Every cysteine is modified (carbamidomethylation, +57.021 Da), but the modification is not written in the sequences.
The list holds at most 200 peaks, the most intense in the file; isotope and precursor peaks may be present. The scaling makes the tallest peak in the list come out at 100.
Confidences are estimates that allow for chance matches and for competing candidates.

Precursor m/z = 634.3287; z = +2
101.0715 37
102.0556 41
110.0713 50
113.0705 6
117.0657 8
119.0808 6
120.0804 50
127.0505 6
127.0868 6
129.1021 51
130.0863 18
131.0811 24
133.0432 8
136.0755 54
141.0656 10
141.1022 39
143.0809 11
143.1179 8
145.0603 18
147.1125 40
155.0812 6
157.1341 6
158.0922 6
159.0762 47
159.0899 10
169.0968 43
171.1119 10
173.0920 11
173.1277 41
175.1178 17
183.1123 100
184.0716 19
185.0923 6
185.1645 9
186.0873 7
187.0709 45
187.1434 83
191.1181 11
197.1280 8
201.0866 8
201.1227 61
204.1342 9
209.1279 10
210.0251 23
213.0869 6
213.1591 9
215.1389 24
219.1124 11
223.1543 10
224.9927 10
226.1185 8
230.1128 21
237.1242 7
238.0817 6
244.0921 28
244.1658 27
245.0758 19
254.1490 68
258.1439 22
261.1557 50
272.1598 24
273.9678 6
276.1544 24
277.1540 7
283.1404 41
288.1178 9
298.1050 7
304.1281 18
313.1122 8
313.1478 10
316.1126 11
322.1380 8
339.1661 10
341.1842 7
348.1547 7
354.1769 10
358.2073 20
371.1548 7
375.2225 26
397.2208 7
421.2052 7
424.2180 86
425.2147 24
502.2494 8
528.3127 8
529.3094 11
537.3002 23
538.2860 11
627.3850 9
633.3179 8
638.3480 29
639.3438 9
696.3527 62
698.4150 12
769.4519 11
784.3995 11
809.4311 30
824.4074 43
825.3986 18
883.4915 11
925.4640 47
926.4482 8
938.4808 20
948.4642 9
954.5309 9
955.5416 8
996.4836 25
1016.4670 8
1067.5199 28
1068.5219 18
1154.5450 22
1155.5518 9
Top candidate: ISAATGETIYGGK
Confidence: 0.99
Close rivals: none close
Mods: none | Formula: C55H90N14O20 | Calculated monoisotopic mass: 1266.6456 Da | Matched intensity: 39% | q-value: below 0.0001 | Protein match: MD-2-related lipid-recognition domain-containing protein (LOC100818265, C6TFA8) | Protein positions: 62-74 | Order not fixed by the main ion series: I1-S2, G6-E7
Fragment ions: 183.1123 = b2-H2O | 424.2180 = y4 | 254.1490 = b3-H2O | 201.1227 = b2 | 136.0755 = immonium Y | 129.1021 = y1-H2O | 261.1557 = y3 | 925.4640 = y9 | 824.4074 = y8 | 102.0556 = immonium E | 173.1277 = a2 | 147.1125 = y1 | 638.3480 = y6 | 1067.5199 = y11 | 244.1658 = a3 | 996.4836 = y10 | 272.1598 = b3 | 537.3002 = y5 | 230.1128 = int SAA | 1068.5219 = y11 isotope | 130.0863 = y1-NH3 | 204.1342 = y2 | 288.1178 = int TGE
Probably mixed in: GSGEEIGTYVEK [z=2] - 145.0603 = b2 | 276.1544 = y2 | 375.2225 = y3 | 538.2860 = y4 | 696.3527 = y6 | 938.4808 = y8

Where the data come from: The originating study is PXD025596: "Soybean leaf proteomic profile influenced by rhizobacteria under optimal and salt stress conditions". Biological source: Glycine max. The sample: material: leaf; setting: growth chamber, vermiculite; time: 28 days after planting. Protein cleavage by trypsin. Spectra from Q Exactive HF.